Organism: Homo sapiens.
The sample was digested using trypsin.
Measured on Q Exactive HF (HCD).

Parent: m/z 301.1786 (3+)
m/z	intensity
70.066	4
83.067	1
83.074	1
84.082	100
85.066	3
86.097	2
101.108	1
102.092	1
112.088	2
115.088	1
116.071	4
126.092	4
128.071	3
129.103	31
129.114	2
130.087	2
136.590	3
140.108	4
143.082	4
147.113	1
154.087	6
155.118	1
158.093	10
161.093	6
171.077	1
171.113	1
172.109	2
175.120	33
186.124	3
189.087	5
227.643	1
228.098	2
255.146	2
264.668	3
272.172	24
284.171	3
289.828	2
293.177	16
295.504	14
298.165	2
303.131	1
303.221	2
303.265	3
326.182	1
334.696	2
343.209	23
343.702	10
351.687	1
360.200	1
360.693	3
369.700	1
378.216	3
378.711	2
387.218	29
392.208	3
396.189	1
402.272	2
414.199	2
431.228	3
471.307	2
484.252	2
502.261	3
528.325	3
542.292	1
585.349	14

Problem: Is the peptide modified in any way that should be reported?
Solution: Modifications to report: none.

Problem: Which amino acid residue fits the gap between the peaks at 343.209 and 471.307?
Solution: Spacing 128.098 -> lysine (K), residue mass 128.095.

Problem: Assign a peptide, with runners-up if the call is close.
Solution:
- KSTGGKAPR | 99%

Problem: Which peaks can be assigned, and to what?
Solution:
84.08 → immonium K-NH3
175.12 → y(1)
387.22 → y(8)^2
272.17 → y(2)
343.21 → y(3)
293.18 → y(6)^2
585.35 → y(6)
295.50 → precursor-NH3^3
343.70 → y(7)^2
158.09 → y(1)-NH3
161.09 → int ST-CO
189.09 → int ST
70.07 → immonium P
186.12 → int GK
264.67 → y(5)^2
378.22 → y(8)-H2O^2
528.33 → y(5)
431.23 → b(5)
136.59 → y(2)^2
255.15 → y(2)-NH3
414.20 → b(5)-NH3
172.11 → y(3)^2
112.09 → immonium R-NH3
471.31 → y(4)
334.70 → y(7)-H2O^2
129.11 → immonium R
227.64 → y(4)-NH3^2
542.29 → b(6)-NH3
101.11 → a(1)
171.08 → int ST-H2O
326.18 → y(3)-NH3
303.13 → int STGG

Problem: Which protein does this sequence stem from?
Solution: Histone H3.3 (H3-3A, P84243), residues 10 to 18; the same sequence is also encoded elsewhere (other genes: 5).

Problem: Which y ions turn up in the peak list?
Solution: y1, y2, y3, y4, y5, y6, y7 and y8.

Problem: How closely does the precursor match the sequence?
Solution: Using the theoretical m/z of 301.1786, one obtains an error of -0.2 ppm.

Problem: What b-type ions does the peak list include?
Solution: b5.